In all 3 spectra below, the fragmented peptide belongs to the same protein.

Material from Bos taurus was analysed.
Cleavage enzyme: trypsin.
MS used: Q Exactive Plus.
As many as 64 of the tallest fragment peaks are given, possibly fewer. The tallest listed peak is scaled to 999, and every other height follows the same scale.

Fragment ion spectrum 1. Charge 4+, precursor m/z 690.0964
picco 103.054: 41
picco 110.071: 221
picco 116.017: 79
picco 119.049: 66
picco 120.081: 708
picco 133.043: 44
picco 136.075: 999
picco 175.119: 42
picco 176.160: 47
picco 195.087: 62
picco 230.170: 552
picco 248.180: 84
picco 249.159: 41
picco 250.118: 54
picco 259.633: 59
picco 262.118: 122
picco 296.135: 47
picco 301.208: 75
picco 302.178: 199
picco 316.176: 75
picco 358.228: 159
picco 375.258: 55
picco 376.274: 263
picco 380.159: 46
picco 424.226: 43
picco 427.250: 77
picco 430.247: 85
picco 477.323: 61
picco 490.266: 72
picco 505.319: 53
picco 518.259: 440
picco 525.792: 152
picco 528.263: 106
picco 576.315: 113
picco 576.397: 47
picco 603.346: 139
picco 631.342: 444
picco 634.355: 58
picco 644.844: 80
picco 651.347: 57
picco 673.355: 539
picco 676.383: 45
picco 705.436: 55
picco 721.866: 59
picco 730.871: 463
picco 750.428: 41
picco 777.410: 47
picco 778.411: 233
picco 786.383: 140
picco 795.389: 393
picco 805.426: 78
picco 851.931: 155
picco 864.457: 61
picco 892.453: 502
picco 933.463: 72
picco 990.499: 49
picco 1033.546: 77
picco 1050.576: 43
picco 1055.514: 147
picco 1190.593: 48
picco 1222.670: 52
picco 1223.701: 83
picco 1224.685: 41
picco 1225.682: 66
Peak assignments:
* 136.075 = imm(Y)
* 120.081 = imm(F)
* 230.170 = cleaved tag
* 673.355 = y9 2+
* 892.453 = b5
* 730.871 = y10 2+
* 631.342 = b3
* 518.259 = b2
* 795.389 = y11 2+
* 376.274 = y1
* 778.411 = b4
* 110.071 = imm(H)
* 358.228 = b1
* 851.931 = y12 2+
* 525.792 = y6 2+
* 1055.514 = b6
* 786.383 = y11-H2O 2+
* 603.346 = a3
* 262.118 = internal FN
* 576.315 = y7 2+
* 644.844 = y8 2+
* 1033.546 = y6-NH3
* 933.463 = y13 2+
* 490.266 = a2
* 195.087 = internal GH
* 864.457 = a5
* 721.866 = y10-H2O 2+
* 634.355 = y3
* 505.319 = y2
* 296.135 = internal GHT
* 133.043 = imm(C(cam))
* 1050.576 = y6
What it could be:
#1 [TMT6plex]-QC[Carbamidomethyl]IFNYLEN[Deamidated]GHTPYREEK[TMT6plex] (99%)

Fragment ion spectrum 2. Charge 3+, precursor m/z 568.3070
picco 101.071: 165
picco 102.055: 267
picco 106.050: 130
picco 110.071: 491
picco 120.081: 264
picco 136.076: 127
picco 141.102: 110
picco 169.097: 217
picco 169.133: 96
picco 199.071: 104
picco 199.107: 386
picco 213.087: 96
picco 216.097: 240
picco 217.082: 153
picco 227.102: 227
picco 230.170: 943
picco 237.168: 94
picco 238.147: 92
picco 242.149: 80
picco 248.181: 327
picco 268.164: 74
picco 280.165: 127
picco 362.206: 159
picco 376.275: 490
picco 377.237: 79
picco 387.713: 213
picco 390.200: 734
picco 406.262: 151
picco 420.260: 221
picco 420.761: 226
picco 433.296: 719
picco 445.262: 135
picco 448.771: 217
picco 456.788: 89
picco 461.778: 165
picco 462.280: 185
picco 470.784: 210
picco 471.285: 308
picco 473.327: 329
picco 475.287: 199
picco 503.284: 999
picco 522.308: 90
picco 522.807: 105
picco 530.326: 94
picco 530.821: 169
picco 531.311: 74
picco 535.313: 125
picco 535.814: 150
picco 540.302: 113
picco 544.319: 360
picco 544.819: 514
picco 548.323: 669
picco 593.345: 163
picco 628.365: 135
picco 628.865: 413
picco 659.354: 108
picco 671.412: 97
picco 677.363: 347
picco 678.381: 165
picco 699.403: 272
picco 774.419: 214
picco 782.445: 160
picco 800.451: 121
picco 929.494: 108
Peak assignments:
* 503.284 = b2
* 230.170 = cleaved tag
* 390.200 = b1
* 433.296 = y2
* 548.323 = y3
* 376.275 = y1
* 677.363 = y4
* 699.403 = b4
* 102.055 = imm(E)
* 774.419 = y5
* 387.713 = y5 2+
* 475.287 = a2
* 782.445 = b5-H2O
* 362.206 = a1
* 800.451 = b5
* 659.354 = y4-H2O
* 929.494 = b6
* 671.412 = a4
What it could be:
#1 [TMT6plex]-C[Carbamidomethyl]LPVTEPEN[Deamidated]GK[TMT6plex] (99%)

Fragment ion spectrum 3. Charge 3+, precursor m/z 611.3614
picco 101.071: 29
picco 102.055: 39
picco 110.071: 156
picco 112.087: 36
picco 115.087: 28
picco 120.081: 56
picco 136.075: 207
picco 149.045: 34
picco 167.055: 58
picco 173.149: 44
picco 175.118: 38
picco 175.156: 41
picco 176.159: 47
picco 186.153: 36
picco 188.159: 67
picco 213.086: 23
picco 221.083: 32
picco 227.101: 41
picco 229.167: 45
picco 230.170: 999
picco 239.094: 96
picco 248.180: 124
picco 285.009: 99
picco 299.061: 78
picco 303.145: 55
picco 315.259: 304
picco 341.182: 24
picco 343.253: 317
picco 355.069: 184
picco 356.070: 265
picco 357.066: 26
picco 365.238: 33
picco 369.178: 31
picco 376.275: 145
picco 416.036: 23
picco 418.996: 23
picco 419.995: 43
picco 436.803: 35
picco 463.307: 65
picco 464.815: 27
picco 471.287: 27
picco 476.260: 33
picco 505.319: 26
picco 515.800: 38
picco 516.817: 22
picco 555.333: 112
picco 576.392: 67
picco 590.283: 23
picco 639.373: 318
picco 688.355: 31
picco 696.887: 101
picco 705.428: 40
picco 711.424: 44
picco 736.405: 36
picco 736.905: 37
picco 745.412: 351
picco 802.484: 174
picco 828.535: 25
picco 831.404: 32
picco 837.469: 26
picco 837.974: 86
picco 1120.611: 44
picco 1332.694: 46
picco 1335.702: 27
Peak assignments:
* 230.170 = cleaved tag
* 745.412 = y11 2+
* 639.373 = y9 2+
* 343.253 = b1
* 315.259 = a1
* 136.075 = imm(Y)
* 802.484 = y5
* 376.275 = y1
* 555.333 = b3
* 696.887 = y10 2+
* 576.392 = y3
* 463.307 = y2
* 711.424 = b5
* 227.101 = internal PE
* 705.428 = y4
* 102.055 = imm(E)
* 515.800 = b7 2+
* 736.905 = y11-NH3 2+
* 112.087 = imm(R-NH3)
* 736.405 = y11-H2O 2+
* 476.260 = internal GVYR
* 369.178 = internal PN[Deamidated]GV
* 471.287 = y6-NH3 2+
* 213.086 = internal PN[Deamidated]
What it could be:
#1 [TMT6plex]-IPN[Deamidated]GVYRPELSK[TMT6plex] (99%)

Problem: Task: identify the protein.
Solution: Complement factor H (CFH, Q28085).

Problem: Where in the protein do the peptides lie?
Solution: CLPVTEPENGK (146-156), IPNGVYRPELSK (272-283), QCIFNYLENGHTPYREEK (386-403).

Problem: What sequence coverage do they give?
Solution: covered=41; length=1236 residues; coverage=3%